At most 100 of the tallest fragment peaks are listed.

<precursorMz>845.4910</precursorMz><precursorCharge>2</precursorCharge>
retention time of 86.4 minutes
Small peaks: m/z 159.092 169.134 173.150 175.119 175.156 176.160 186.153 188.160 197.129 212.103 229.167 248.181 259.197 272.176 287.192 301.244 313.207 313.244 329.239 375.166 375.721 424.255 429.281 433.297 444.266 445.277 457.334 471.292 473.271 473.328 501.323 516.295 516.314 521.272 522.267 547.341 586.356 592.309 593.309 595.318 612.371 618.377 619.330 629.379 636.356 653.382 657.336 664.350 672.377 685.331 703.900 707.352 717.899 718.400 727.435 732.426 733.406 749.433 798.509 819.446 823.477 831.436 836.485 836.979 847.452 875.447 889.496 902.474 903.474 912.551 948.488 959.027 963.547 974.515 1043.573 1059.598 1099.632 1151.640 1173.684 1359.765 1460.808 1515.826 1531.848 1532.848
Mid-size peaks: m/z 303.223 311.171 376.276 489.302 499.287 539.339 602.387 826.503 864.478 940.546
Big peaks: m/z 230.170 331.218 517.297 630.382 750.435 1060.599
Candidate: [TMT6plex]-TWLPVNPNYK[TMT6plex]
Assignment confidence: 0.99
Next best: n/a
Modifications: a TMT 6/10/11-plex tag on the N-terminus and a TMT 6/10/11-plex tag on K10 | Cleavages seen: 9 of 9 | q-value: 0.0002
Labelled peaks:
517.30 → b2
750.44 → y4
630.38 → b3
230.17 → intact tag
1060.60 → y7
331.22 → b1
864.48 → y5
602.39 → a3
376.28 → y1
489.30 → a2
539.34 → y2
940.55 → b6
303.22 → a1
826.50 → b5
311.17 → int PVN
499.29 → b2-H2O
1043.57 → y7-NH3
653.38 → y3
1173.68 → y8
963.55 → y6
847.45 → y5-NH3
733.41 → y4-NH3
727.44 → b4
212.10 → int NP
798.51 → a5
197.13 → int PV
836.98 → parent-NH3++
912.55 → a6
169.13 → int PV-CO
636.36 → y3-NH3
685.33 → int PVNPNY
732.43 → y4-H2O
522.27 → int PVNPN
1151.64 → b8
612.37 → b3-H2O
1359.77 → y9
375.17 → int PNY
836.49 → parent-H2O++
159.09 → immonium W
424.26 → int LPVN

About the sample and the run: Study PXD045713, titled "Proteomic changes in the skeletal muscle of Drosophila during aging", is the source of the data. The sample was prepared from Drosophila melanogaster. Thoraces (50 per sample) homogenised in 8 M urea, LysC/trypsin digestion, TMT 10-plex labelling, pooled, basic pH reverse-phase fractionation, acidic pH C18 nanoLC-MS/MS on Orbitrap Fusion, data-dependent HCD. Recorded for this sample: run type: fraction series; strain: w1118; material: thorax (skeletal muscle), male; mixed conditions: age 1 week and 8 weeks; fraction: 14. Peptides were generated by digestion with trypsin. These are HCD spectra acquired on Orbitrap Fusion.